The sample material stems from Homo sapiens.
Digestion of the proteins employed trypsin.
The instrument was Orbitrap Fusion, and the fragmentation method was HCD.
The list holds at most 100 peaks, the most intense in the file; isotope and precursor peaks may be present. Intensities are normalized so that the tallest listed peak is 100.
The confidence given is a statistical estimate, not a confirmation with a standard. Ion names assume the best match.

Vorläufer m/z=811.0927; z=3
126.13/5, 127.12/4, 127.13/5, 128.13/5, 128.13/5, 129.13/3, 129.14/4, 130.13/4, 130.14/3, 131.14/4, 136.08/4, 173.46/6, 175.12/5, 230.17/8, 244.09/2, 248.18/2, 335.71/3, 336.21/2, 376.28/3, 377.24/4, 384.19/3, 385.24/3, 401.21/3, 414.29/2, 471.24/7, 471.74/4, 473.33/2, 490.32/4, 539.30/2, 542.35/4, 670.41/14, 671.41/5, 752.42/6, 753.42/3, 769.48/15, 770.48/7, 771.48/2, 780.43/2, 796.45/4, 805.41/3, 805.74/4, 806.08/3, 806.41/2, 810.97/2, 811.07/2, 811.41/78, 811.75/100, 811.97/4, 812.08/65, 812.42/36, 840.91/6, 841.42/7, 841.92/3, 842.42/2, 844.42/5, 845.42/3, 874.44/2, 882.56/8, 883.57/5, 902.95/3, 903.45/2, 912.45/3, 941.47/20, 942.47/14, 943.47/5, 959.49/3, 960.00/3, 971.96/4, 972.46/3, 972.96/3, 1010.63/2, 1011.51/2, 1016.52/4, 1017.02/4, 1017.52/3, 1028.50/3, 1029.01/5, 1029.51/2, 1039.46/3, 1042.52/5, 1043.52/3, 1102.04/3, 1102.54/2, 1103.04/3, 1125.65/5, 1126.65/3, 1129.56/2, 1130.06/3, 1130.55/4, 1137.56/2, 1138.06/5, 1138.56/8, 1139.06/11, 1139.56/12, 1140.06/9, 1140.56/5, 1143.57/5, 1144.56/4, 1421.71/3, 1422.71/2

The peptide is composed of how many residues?
The peptide has 19 residues.

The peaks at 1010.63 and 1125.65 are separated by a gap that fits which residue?
gap=115.02; residue=aspartate (D); residue mass=115.03

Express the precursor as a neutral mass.
Applying (m/z − 1.00728) × 3 yields 2430.256 Da.

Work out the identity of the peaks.
ion	m/z
tag reporter	126.13
tag reporter	127.12
tag reporter	127.13
tag reporter	128.13
tag reporter	128.13
tag reporter	129.13
tag reporter	129.14
tag reporter	130.13
tag reporter	130.14
tag reporter	131.14
imm. Y	136.08
y1	175.12
tag ion	230.17
b2	414.29
y8++	471.24
y8++ iso1	471.74
b3	542.35
b4	670.41
b4 iso1	671.41
b5	769.48
b5 iso1	770.48
b5 iso2	771.48
parent-NH3+++	805.41
parent-NH3+++ iso1	805.74
parent-NH3+++ iso2	806.08
parent-NH3+++ iso3	806.41
y7	844.42
y7 iso1	845.42
b6	882.56
b6 iso1	883.57
y8	941.47
y8 iso1	942.47
y8 iso2	943.47
b7	1010.63
y9	1042.52
y9 iso1	1043.52
b8	1125.65
b8 iso1	1126.65
y10	1143.57
y10 iso1	1144.56

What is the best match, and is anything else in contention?
(+229.16)-ALQQVIQDYTTPPNEELSR
Est. probability: 0.99

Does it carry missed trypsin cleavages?
Count: 0.

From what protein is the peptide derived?
Translation initiation factor eIF2B subunit delta (EIF2B4, Q9UI10), residues 232 to 250.

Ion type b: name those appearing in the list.
b2, b3, b4, b5, b6, b7 and b8.